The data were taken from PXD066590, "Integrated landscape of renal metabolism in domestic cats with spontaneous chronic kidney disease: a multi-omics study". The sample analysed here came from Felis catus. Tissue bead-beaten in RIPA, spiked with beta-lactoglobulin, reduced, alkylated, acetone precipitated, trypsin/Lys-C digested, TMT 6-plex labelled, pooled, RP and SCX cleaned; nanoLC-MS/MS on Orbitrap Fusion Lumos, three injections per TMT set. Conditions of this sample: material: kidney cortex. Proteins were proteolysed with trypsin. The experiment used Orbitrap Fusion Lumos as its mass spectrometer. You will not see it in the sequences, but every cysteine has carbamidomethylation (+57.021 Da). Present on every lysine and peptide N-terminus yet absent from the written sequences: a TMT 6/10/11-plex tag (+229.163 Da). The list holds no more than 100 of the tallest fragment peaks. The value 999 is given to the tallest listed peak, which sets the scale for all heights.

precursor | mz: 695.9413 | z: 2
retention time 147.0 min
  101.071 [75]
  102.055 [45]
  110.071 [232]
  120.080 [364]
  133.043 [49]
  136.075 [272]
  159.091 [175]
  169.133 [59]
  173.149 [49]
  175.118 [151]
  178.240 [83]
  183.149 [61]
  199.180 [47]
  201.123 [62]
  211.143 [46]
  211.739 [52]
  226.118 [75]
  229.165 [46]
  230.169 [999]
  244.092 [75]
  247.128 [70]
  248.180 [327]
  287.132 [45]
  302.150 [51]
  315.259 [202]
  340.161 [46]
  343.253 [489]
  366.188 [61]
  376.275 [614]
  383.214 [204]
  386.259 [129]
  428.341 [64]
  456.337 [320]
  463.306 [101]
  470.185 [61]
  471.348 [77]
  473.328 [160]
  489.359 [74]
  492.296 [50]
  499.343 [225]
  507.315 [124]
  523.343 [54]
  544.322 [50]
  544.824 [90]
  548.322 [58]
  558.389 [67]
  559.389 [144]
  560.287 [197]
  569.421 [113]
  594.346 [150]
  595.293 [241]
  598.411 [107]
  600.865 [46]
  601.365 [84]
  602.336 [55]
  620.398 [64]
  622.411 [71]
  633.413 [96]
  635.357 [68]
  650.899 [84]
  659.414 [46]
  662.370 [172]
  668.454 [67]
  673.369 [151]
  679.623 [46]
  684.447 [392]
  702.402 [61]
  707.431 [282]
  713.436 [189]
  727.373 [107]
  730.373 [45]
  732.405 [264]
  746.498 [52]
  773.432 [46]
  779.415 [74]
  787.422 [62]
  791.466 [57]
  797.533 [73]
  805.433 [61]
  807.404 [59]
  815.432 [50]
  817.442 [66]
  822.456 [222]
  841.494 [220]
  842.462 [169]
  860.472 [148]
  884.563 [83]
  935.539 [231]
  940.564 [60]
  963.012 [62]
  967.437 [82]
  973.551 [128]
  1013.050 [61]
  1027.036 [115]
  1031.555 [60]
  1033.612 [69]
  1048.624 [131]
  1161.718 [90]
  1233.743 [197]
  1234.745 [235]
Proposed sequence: LILDLSMK (99%)
Molecular formula: C58[13C]8H117N11[15N]2O16S | Error: +0.7 ppm | Intensity explained: 35% | From protein: PABS domain-containing protein (SMS, A0ABI7VXD0) | Position in protein: 407-414
Assignments:
m/z 230.169: cleaved tag
m/z 315.259: a1
m/z 343.253: b1
m/z 376.275: y1
m/z 428.341: a2
m/z 456.337: b2
m/z 507.315: y2
m/z 569.421: b3
m/z 594.346: y3
m/z 684.447: b4
m/z 707.431: y4
m/z 797.533: b5
m/z 805.433: y5-NH3
m/z 822.456: y5
m/z 884.563: b6
m/z 935.539: y6
m/z 1048.624: y7